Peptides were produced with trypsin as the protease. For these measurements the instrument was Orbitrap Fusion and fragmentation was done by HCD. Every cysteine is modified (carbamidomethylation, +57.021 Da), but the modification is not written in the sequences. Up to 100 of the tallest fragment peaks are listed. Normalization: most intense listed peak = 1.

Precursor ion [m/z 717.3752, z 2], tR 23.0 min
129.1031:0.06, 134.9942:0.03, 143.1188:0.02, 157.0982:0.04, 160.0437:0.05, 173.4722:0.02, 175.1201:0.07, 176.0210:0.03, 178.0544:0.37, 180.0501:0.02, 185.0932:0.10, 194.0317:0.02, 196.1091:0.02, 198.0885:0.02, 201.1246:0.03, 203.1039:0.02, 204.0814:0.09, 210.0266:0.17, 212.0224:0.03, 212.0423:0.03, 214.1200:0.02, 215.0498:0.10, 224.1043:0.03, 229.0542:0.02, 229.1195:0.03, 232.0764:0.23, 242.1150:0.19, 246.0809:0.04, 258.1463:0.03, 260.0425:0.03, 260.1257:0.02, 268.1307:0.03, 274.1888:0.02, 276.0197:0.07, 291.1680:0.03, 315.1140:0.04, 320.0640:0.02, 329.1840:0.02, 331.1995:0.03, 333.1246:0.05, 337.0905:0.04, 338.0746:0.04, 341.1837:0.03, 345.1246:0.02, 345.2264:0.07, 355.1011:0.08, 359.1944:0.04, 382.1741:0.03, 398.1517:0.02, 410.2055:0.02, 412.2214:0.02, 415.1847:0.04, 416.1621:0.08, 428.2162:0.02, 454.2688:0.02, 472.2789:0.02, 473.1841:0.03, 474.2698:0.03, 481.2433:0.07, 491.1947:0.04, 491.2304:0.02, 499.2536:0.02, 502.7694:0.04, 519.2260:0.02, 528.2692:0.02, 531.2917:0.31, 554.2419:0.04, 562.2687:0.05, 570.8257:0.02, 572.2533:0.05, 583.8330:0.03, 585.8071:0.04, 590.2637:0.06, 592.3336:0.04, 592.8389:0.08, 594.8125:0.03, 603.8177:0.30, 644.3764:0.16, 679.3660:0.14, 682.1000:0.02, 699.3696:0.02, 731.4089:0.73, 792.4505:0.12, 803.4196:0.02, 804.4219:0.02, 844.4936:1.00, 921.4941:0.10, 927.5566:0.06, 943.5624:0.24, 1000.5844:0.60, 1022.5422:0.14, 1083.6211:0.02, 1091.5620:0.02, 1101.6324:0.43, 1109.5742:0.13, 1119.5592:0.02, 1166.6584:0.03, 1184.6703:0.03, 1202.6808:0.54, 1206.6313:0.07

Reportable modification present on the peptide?
None to report.

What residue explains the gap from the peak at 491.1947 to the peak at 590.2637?
They sit 99.0690 apart, and that matches valine (V) (residue mass 99.0684).

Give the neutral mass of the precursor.
It is 1432.736 Da, since (m/z − 1.00728) × 2 gives that value.

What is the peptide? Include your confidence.
1. ACTTGVISIGEAVR [0.99]

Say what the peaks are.
* 844.4936 = y8
* 731.4089 = y7
* 1000.5844 = y10
* 1202.6808 = y12
* 1101.6324 = y11
* 531.2917 = y5
* 943.5624 = y9
* 232.0764 = b2
* 242.1150 = internal TTG-H2O
* 644.3764 = y6
* 185.0932 = internal TT-H2O
* 204.0814 = a2
* 416.1621 = b4-H2O
* 592.8389 = y12-H2O^2+
* 175.1201 = y1
* 345.2264 = y3
* 129.1031 = internal GV-CO
* 590.2637 = b6
* 562.2687 = a6
* 333.1246 = b3
* 572.2533 = b6-H2O
* 491.1947 = b5
* 315.1140 = b3-H2O
* 157.0982 = internal GV
* 359.1944 = internal TTGV
* 473.1841 = b5-H2O
* 201.1246 = internal IS
* 474.2698 = y4
* 258.1463 = internal TGV
* 1184.6703 = y12-H2O
* 1083.6211 = y11-H2O
* 260.1257 = internal TTG
* 203.1039 = internal TT
* 274.1888 = y2

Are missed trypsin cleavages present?
No missed sites.